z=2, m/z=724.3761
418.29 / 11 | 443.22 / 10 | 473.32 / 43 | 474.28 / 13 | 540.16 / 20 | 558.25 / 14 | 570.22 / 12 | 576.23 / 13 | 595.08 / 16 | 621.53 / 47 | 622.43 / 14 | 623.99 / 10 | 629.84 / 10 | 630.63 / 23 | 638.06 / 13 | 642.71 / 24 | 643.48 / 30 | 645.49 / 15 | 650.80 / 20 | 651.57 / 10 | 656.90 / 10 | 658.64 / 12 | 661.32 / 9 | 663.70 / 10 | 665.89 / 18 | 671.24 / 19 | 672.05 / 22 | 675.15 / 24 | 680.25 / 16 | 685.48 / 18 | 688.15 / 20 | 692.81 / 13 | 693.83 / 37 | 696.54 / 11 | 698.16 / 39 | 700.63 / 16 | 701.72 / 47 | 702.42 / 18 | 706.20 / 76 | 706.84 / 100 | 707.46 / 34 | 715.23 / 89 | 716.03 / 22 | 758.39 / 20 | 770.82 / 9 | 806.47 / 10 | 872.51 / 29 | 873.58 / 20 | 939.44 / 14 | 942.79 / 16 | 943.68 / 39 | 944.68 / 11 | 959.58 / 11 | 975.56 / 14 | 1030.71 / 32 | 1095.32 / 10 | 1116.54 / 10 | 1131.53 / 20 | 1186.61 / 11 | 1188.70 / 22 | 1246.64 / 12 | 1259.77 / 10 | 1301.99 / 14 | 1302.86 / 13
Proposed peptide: STQTSANDAVNVIK
How sure: confident, 99%
Theoretical neutral mass: 1446.7314 Da
Mass error: +4.3 ppm
Bonds covered: 9 of 13
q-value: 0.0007
Labelled peaks: p-H2O++ 715.23, y4 473.32, y9 943.68, y10 1030.71, y6 643.48, y8 872.51, y12++ 630.63, b12 1188.70, y11 1131.53, y8 M+1 873.58, y7 758.39, b6-H2O 558.25, b10 975.56, y4 M+1 474.28, b6 576.23, y9 M+1 944.68, b4 418.29, y12 1259.77

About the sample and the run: Derived from Bacillus subtilis subsp. subtilis str. 168. Sample details: strain: 168 trp+; material: cells (intracellular proteins); extract: Lys-C digest; method: LTQ Orbitrap Elite, CID. Fragmentation by CID. The fragment scans are low resolution (about ±0.5 m/z).